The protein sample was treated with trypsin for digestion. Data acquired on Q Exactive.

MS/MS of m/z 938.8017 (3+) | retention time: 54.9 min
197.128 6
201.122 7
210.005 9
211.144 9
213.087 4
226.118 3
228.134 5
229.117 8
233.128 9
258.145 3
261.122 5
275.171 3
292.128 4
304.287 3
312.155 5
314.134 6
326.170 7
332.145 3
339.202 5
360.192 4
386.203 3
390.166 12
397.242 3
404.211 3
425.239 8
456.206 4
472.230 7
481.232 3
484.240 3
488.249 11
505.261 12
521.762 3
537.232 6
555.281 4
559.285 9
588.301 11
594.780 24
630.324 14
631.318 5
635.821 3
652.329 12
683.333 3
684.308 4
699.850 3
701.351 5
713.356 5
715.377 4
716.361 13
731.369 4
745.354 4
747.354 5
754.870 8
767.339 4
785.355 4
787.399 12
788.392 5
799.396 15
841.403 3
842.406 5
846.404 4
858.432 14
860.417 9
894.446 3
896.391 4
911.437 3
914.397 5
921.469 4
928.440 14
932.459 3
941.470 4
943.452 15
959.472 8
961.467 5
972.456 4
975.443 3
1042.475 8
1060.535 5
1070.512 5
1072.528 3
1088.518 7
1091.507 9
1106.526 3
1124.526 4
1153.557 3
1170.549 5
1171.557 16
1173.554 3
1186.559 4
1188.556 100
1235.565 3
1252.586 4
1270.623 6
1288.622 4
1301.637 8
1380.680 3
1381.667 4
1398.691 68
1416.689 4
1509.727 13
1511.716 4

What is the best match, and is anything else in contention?
1. LDPVYQAATETVQPLPYEFFTEQK - almost certain

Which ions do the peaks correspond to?
1188.556  y9
1398.691  y11
594.780  y9^2+
1171.557  b11-18
799.396  y6
858.432  b8
630.324  internal PVYQAA
928.440  y7
1509.727  y12-17
716.361  b6
652.329  y5
390.166  internal PYE
505.261  y4
787.399  b7
488.249  internal PVYQ
588.301  b5
233.128  internal PY-28
559.285  internal PVYQA
1091.507  y8
211.144  internal PL
229.117  b2
959.472  b9
1301.637  y10
754.870  y12-18^2+
425.239  b4
326.170  b3
201.122  a2
1088.518  b10
197.128  internal PV
537.232  internal PYEF
314.134  internal TET-18
1270.623  b12-18
228.134  internal VQ
339.202  internal QPL
1070.512  b10-18
312.155  internal DPV
1060.535  a10
261.122  internal PY
1170.549  y9-18
360.192  internal PVY
213.087  internal DP
292.128  internal YQ
1381.667  y11-17
941.470  b9-18
456.206  y7-17^2+
1416.689  b13
226.118  internal QP
1380.680  y11-18
258.145  y2-17
404.211  y3
841.403  b8-17
332.145  internal TET
386.203  y3-18
275.171  y2
397.242  a4
699.850  y11^2+